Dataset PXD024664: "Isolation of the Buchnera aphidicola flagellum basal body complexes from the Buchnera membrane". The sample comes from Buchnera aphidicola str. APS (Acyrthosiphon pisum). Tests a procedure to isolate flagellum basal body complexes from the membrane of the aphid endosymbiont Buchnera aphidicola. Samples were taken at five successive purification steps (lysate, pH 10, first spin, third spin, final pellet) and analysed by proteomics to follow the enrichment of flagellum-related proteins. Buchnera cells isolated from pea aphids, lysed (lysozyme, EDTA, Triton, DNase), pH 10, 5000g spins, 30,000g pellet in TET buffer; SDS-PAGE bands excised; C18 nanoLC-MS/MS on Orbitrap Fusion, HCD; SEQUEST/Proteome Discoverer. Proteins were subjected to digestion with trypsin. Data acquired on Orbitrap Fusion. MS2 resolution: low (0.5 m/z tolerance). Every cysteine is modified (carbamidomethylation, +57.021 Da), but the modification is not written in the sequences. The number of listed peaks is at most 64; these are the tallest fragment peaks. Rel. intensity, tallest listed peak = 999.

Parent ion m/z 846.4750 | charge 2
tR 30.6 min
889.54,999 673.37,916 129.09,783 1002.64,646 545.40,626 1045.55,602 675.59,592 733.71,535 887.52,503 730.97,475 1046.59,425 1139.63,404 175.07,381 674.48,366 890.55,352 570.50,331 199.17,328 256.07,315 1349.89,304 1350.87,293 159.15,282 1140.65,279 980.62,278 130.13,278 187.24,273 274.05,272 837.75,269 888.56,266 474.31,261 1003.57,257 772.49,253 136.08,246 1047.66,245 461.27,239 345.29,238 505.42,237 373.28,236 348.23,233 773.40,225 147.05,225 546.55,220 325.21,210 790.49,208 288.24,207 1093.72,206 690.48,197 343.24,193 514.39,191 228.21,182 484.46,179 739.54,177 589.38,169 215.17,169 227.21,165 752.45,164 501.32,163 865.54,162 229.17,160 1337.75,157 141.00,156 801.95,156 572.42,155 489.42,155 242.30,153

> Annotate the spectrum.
{"y1 +R": 175.07, "y2 +L": 288.24, "y3 +G": 345.29, "y5 +SG": 489.42, "y9": 889.54, "y10 +I": 1002.64, "y11 +H": 1139.63, "y11(2+)": 570.50, "y13 +PL": 1349.89, "y13(2+)": 675.59, "y14(2+) +Q": 739.54, "b2 +IT": 215.17, "b3 +Q": 343.24, "b6 +PLH": 690.48, "b3-H2O": 325.21, "b6-NH3": 673.37, "a2": 187.24, "p-H2O(2+)": 837.75, "b6-NH3 M+1": 674.48, "y9 M+1": 890.55, "y10 M+1": 1003.57, "y11 M+1": 1140.65, "y13 M+1": 1350.87}

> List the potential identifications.
1. ITQPLHIGITESGGLR - 99%